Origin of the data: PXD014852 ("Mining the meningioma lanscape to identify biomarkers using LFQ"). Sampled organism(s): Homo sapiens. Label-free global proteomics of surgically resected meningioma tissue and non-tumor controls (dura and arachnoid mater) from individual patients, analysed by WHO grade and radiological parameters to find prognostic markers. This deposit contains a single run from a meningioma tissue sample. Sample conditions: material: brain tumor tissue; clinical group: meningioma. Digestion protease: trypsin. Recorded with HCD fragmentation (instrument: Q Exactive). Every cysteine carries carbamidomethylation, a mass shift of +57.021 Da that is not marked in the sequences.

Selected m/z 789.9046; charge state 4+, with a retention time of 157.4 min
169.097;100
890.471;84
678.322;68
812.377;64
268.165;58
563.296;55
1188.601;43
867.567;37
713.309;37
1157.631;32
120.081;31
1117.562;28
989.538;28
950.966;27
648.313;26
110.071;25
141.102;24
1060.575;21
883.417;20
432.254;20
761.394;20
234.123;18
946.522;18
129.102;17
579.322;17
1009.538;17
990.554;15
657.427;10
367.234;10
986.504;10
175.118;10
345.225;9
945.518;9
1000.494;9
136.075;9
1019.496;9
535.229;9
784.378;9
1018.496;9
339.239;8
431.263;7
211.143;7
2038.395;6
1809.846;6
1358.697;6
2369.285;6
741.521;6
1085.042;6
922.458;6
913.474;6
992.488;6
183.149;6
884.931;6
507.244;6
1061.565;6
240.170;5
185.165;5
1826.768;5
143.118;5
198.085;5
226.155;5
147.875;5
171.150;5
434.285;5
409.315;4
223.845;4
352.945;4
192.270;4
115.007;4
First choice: AYYHLLEQVAPKGDEEGVPAVVIDMSGLR
P(correct): 0.99
PTMs: none
Formula: C141H222N36O44S
Monoisotopic mass: 3155.5961 Da
Share of listed intensity explained: 62%
Bond coverage: 16 of 28
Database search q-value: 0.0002
Measured neutral mass: 3155.589 Da
Fragment matches:
m/z 169.097: internal-AP
m/z 890.471: y8
m/z 678.322: y6
m/z 268.165: internal-VAP
m/z 563.296: y5
m/z 1188.601: b10
m/z 1157.631: y11
m/z 1117.562: b9
m/z 989.538: y9
m/z 950.966: b17(2+)
m/z 648.313: b5
m/z 110.071: imm H
m/z 141.102: internal-AP-CO
m/z 1060.575: y10
m/z 432.254: y4
m/z 761.394: b6
m/z 579.322: y11(2+)
m/z 367.234: internal-VPAV
m/z 175.118: y1
m/z 345.225: y3
m/z 1000.494: b18(2+)
m/z 136.075: imm Y
m/z 1019.496: b8 iso1
m/z 535.229: b4
m/z 1018.496: b8
m/z 226.155: internal-PK